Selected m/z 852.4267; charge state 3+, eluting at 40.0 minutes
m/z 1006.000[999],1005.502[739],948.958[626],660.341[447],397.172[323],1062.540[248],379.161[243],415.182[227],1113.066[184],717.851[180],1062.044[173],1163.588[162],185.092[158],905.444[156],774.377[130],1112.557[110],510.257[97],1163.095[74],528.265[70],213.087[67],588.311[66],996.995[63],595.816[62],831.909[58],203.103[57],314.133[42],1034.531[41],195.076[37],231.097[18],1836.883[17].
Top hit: ETTTIISFLDDERFIGEQGLDR (0.99)
Mods: none
Chemical formula: C111H175N29O40
Calculated monoisotopic mass: 2554.2551 Da
Share of listed intensity explained: 85%
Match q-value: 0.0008
Protein: Heat shock protein (LMXM_18_1370, E9ARS1)
Location: 34-55
Protein's organism: Leishmania mexicana
Neutral mass: 2554.258 Da
Stretches of unproven order: E1-T2, L9-D10, F14-I15, G16-E17, Q18-R22
Peak assignments: 203.103 a(2) | 213.087 b(2)-H2O | 231.097 b(2) | 314.133 b(3)-H2O | 415.182 b(4)-H2O | 528.265 b(5)-H2O | 588.311 y(5) | 595.816 y(10)(2+) | 660.341 y(11)(2+) | 717.851 y(12)(2+) | 774.377 y(7) | 831.909 y(14)(2+) | 905.444 y(15)(2+) | 948.958 y(16)(2+) | 996.995 y(17)-NH3(2+) | 1005.502 y(17)(2+) | 1006.000 y(17)(2+) iso1 | 1034.531 y(9) | 1062.044 y(18)(2+) | 1062.540 y(18)(2+) iso1 | 1112.557 y(19)(2+) | 1113.066 y(19)(2+) iso1 | 1163.095 y(20)(2+) | 1163.588 y(20)(2+) iso1

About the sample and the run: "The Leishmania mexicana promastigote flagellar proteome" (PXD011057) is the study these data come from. Species sampled: Leishmania mexicana MHOM/GT/2001/U1103. Calcium shock and shearing, sucrose gradient centrifugation, 1% octylglucoside soluble/insoluble split; SDS-PAGE lanes cut into eight gel slices, TCEP/iodoacetamide, PNGase F deglycosylation, trypsin digestion, C18 desalting; Ultimate 3000 RSLCnano coupled to Q Exactive Orbitrap. Sample details: run type: fraction series; time: promastigote stage; material: deflagellated cell bodies; extract: detergent-soluble (1% octylglucoside supernatant); fraction: gel slice 3. The peptides come from proteins digested with trypsin. The experiment used Q Exactive as its mass spectrometer.